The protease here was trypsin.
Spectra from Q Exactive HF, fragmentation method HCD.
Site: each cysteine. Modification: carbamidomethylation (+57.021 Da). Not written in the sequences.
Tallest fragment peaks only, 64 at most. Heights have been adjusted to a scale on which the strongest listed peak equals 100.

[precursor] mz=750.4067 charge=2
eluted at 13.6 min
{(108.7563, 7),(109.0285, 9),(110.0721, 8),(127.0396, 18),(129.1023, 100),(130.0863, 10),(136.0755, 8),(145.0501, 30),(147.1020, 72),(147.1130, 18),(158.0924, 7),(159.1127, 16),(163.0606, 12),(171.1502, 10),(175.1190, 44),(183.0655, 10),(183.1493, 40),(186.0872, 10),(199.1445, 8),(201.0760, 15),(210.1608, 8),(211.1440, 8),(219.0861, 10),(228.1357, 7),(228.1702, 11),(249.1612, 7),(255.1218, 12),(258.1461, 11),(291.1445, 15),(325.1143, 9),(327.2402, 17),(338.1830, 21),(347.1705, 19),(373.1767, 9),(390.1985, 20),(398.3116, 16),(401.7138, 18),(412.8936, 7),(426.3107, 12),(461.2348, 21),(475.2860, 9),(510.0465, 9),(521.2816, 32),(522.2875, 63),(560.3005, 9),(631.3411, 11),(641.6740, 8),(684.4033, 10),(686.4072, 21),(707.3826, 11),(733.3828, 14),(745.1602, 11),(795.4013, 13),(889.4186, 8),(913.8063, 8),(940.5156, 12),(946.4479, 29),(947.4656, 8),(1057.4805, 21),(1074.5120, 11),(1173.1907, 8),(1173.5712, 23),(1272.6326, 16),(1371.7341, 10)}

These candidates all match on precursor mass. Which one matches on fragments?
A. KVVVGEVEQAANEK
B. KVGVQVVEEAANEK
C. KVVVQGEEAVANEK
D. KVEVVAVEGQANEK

(C)
The matched b and y ions number 10 for A, 7 for B, 15 for C and 6 for D.

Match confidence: 99%
Fragment ions: y1 (147.1130), y3 (390.1985), y4 (461.2348), y5 (560.3005), y6 (631.3411), y8 (889.4186), y9 (946.4479), y10 (1074.5120), y11 (1173.5712), y12 (1272.6326), y13 (1371.7341), b2 (228.1702), b3 (327.2402), b4 (426.3107), b9 (940.5156), y1-H2O (129.1023), y1-NH3 (130.0863), y2-H2O (258.1461), y3-NH3 (373.1767), y10-NH3 (1057.4805), b2-H2O (210.1608), b2-NH3 (211.1440), a4 (398.3116)